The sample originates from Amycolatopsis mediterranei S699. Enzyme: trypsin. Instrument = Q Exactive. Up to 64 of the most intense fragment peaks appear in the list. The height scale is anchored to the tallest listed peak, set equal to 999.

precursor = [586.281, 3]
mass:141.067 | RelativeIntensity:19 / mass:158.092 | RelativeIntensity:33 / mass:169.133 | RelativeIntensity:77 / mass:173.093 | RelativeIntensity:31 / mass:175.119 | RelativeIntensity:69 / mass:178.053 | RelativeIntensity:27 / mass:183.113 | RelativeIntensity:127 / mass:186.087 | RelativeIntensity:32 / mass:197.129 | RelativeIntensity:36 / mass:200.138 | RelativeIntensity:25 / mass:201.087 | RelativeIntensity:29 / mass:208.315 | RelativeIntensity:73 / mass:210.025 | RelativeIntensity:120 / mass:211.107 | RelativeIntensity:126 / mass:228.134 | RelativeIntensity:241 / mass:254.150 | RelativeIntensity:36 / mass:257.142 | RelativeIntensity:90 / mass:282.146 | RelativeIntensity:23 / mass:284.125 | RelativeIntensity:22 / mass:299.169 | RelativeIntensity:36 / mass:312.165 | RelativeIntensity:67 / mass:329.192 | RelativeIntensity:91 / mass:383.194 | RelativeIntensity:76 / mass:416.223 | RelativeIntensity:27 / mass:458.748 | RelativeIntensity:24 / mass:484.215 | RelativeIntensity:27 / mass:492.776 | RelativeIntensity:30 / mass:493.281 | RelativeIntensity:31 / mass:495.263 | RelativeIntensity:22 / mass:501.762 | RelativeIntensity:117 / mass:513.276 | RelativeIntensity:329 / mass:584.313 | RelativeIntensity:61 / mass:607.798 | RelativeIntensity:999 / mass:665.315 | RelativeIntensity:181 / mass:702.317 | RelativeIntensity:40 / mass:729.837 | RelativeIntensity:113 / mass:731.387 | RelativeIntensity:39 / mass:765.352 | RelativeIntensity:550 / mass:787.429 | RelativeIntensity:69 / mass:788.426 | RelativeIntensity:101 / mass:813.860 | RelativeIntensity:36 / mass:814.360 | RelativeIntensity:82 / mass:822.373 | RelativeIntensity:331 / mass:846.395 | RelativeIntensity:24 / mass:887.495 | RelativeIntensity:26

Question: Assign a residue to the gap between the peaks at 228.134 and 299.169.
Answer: The observed gap, 71.035, agrees with the residue mass of alanine (A), 71.037.

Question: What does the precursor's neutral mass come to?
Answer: By the relation M = (m/z − 1.00728) × 3, M is 1755.821 Da.

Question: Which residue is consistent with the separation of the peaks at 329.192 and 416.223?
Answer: For a gap of 87.031, the match is serine (S), with residue mass 87.032.

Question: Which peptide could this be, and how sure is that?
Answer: LNAEDPDRDFAPSPGR (confidence 99%)

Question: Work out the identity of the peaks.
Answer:
y1-NH3+ 158.092
int AE-CO 173.093
y1+ 175.119
int NA 186.087
a2+ 200.138
int AE 201.087
b2-NH3+ 211.107
b2+ 228.134
y5++ 257.142
b3-NH3+ 282.146
b3+ 299.169
y3-NH3+ 312.165
y3+ 329.192
y4+ 416.223
int DPDR 484.215
y5-H2O+ 495.263
y9++ 501.762
y5+ 513.276
y6+ 584.313
y11++ 607.798
y12++ 665.315
int PDRDFA 702.317
y13++ 729.837
y7+ 731.387
y14++ 765.352
y15-NH3++ 813.860
y15++ 822.373
y8+ 846.395

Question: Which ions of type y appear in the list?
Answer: y1, y3, y4, y5, y6, y7, y8, y9, y11, y12, y13, y14 and y15.